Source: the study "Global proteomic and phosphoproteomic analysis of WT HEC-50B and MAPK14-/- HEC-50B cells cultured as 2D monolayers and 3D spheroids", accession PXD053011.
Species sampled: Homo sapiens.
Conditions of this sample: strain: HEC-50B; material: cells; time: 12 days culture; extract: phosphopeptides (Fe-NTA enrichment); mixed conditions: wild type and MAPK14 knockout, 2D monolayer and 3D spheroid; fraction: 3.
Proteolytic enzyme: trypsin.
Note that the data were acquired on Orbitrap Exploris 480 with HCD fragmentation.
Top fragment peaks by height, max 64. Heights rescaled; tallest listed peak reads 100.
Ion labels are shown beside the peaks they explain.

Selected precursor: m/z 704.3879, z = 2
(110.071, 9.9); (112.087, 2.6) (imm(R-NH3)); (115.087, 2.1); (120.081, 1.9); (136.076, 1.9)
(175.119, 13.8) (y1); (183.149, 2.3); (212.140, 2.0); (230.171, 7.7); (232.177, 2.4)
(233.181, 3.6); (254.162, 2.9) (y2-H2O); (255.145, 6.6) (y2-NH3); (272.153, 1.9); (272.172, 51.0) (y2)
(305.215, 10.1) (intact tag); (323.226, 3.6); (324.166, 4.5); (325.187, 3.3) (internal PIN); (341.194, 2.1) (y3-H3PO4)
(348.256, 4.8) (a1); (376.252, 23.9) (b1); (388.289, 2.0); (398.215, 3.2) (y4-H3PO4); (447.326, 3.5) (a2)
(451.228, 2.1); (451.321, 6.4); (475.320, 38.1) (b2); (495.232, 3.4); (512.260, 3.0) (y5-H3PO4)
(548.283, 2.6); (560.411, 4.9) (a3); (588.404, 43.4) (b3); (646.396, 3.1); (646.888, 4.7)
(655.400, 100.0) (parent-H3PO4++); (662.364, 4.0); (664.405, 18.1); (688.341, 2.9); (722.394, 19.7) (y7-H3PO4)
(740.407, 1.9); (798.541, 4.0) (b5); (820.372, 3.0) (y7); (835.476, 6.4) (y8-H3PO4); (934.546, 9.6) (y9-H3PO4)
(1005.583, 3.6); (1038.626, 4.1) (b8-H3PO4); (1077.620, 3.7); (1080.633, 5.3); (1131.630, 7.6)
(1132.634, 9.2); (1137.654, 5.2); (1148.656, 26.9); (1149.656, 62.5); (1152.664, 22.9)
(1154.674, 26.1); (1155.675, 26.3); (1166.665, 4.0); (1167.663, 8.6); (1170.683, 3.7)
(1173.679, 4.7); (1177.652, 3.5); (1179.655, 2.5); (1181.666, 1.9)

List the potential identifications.
- (tmtpro)-AVIPINGS(ph)PR	very high

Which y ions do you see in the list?
y1, y2 and y7.

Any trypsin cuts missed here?
No.